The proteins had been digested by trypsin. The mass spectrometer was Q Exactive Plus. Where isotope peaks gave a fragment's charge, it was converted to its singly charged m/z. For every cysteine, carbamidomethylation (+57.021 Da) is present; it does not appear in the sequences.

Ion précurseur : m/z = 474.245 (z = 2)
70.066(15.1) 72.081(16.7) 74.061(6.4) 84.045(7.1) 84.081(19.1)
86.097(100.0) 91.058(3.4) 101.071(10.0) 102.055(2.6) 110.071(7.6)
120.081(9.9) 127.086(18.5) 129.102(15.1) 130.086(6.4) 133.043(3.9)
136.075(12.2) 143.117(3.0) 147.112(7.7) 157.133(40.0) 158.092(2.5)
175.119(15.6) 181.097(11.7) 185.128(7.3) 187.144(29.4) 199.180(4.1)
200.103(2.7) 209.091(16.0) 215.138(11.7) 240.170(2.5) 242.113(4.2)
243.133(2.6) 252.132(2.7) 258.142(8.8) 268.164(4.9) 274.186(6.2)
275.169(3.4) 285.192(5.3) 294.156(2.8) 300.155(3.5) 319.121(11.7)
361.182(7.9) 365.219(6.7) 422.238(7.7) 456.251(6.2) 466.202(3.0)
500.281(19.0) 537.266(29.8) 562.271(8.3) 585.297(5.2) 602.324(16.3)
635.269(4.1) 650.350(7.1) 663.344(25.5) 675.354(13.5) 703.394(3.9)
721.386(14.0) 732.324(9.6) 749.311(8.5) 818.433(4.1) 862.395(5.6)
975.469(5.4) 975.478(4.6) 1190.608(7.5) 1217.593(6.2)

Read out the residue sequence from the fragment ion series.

The precursor is at m/z 474.245, its charge is 2+, and its neutral mass is 946.475 Da.

y series, read from the C-terminus, starting from water plus a proton (19.018):
y1 147.112: +128.094 = K
y2 275.169: +128.057 = Q
y3 422.238: +147.069 = F
y4 537.266: +115.028 = D
y5 650.350: +113.084 = L/I
y6 721.386: +71.036 = A
y7 818.433: +97.047 = P
From the end of the y ladder to the whole peptide (MH+): 129.05 = E

The matched sequence, EPAIDFQK, has a theoretical mass of 946.476 Da. The mass differences alone cannot distinguish L from I.

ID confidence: 0.99
What each peak is: 147.112 y1, 275.169 y2, 422.238 y3, 537.266 y4, 650.350 y5, 721.386 y6, 818.433 y7, 129.102 y1-H2O, 130.086 y1-NH3, 258.142 y2-NH3, 209.091 b2-H2O, 102.055 a1, 300.155 AID internal, 70.066 imm P, 84.045 imm E-H2O, 84.081 imm K-NH3, 86.097 imm L/I, 101.071 imm Q, 120.081 imm F